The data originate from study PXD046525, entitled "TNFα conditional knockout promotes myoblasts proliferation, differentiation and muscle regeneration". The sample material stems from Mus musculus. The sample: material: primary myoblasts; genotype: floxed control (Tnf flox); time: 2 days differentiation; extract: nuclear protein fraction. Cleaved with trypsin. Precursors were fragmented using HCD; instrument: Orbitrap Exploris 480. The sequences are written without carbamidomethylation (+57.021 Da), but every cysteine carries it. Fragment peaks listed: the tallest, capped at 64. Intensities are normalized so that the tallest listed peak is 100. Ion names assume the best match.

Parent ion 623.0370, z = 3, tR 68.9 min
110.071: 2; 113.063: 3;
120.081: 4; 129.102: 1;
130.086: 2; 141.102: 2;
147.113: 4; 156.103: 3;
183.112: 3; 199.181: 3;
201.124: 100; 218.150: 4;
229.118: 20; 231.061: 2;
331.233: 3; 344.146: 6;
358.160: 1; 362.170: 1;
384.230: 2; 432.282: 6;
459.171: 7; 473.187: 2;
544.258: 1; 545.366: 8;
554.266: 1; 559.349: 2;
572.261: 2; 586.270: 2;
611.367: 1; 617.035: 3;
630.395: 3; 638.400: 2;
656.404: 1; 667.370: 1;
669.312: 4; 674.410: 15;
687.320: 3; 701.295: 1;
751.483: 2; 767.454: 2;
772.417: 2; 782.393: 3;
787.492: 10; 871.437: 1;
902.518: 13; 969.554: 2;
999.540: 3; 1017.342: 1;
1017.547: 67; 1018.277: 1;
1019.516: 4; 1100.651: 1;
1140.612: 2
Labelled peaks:
120.081  imm. F
630.395  y6
617.035  prec-H2O+++
110.071  imm. H
751.483  b7
384.230  y7++
767.454  y7
638.400  b6
969.554  y9
1100.651  b10
First choice: RLPVATIFTTHATLLGR - highly likely, 90%
Modified residues: none; Formula: C85H143N25O22; Intensity explained: 7%; Bonds covered: 5 of 16; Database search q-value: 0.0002; Neutral mass: 1866.089 Da; Stretches of unproven order: R1-T6, A12-R17
Another precursor seems to contribute: DIDDLELTLAK (2+), giving y1 147.113, y2 218.150, b2 229.118, y3 331.233, b3 344.146, y4 432.282, b4 459.171, y5 545.366, b5 572.261, y6 674.410, y7 787.492, y8 902.518, y9 1017.547